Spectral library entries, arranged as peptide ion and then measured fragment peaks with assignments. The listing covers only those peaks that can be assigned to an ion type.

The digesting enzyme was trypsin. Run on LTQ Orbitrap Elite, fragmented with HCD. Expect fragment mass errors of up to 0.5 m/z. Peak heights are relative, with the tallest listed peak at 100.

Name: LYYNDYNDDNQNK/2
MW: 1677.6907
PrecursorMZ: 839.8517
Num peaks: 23
147.1 8 y_1
249.1 100 a_2
261.1 17 y_2
277.2 53 b_2
372.2 9 y_3-17
503.2 21 y_4
618.2 16 y_5
619.3 6 y_5 13C
620.3 7 y_10^2+
733.3 27 y_6
847.4 43 y_7
848.3 15 y_7 13C
1010.4 26 y_8
1011.4 13 y_8 13C
1108.4 6 y_9-17
1125.5 28 y_9
1126.6 17 y_9 13C
1222.5 26 y_10-17
1239.6 51 y_10
1240.6 20 y_10 13C
1385.5 11 y_11-17
1402.7 36 y_11
1403.7 22 y_11 13C
Posterior probability: 0.99

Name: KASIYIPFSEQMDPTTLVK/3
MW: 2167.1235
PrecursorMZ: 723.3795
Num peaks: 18
246.3 11 y_2
400.3 9 b_4
495.4 9 b_9-18^2+
563.4 18 b_5
658.4 77 y_6
676.5 100 b_6
677.5 48 b_6 13C
698.6 9 y_12^2+ or b_12^2+
717.4 10 p-18^3+
773.5 33 y_7 or b_7
904.6 38 y_8
920.5 15 b_8
921.6 8 b_8 13C
1007.6 9 b_9
1032.6 22 y_9
1136.6 8 b_10
1161.7 9 y_10
1248.6 11 y_11
Posterior probability: 0.99

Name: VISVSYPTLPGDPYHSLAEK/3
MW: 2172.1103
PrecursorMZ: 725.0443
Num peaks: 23
185.2 84 a_2
213.1 35 b_2
274.2 7 y_5^2+
282.2 25 b_3-18
300.2 17 b_3
468.3 6 b_5-18
472.9 10 y_8^2+
547.3 7 y_5
607.6 33 y_11^2+
664.1 12 y_12^2+ or b_13^2+
684.5 7 y_6
754.1 9 y_14-18^2+
763.2 100 y_14^2+
844.7 28 y_15^2+
937.7 8 y_17^2+
944.6 32 y_8
945.5 18 y_8 13C
981.3 39 y_18^2+
1116.7 6 y_10
1213.7 86 y_11
1214.7 68 y_11 13C
1427.9 6 y_13
1524.8 13 y_14
Posterior probability: 0.99

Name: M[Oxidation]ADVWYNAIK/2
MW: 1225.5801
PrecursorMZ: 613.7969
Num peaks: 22
120.1 21 a_1
129.1 31 y_1-18
136.1 21 immonium Y
147.2 27 y_1
159.1 18 immonium W
191.1 68 a_2
219.0 97 b_2
242.2 24 y_2-18
260.2 26 y_2
334.1 78 b_3
405.2 32 a_4
433.2 23 b_4
445.4 22 y_4
608.5 73 y_5
619.3 18 b_5
794.5 100 y_6
795.4 41 y_6 13C
893.5 41 y_7
894.5 24 y_7 13C
1008.6 92 y_8
1009.6 32 y_8 13C
1079.6 22 y_9
Posterior probability: 0.99

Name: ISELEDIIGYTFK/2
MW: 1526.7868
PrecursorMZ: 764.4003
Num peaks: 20
136.1 35 immonium Y
147.1 26 y_1
173.1 17 a_2
183.0 19 b_2-18
201.2 19 b_2
294.1 22 y_2
312.1 52 b_3-18
330.2 36 b_3
395.2 24 y_3
443.2 17 b_4
543.6 18 y_9^2+
544.3 100 a_5
615.3 53 y_5
616.3 17 y_5 13C
728.4 39 y_6
956.5 24 y_8
957.4 13 y_8 13C
1085.6 32 y_9
1086.6 19 y_9 13C
1198.8 17 y_10
Posterior probability: 0.99

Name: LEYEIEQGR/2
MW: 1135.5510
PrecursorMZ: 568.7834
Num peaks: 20
136.1 23 immonium Y
215.1 57 a_2
243.2 61 b_2
360.2 12 y_3
361.1 2 y_3 13C
406.2 12 b_3
448.0 12 y_7^2+
489.3 40 y_4
490.2 5 y_4 13C
535.3 11 b_4
602.3 45 y_5
603.3 13 y_5 13C
713.5 6 y_6-18
731.4 34 y_6
732.4 9 y_6 13C
894.5 100 y_7
895.5 38 y_7 13C
1005.4 5 y_8-18
1023.5 17 y_8
1024.5 6 y_8 13C
Posterior probability: 0.99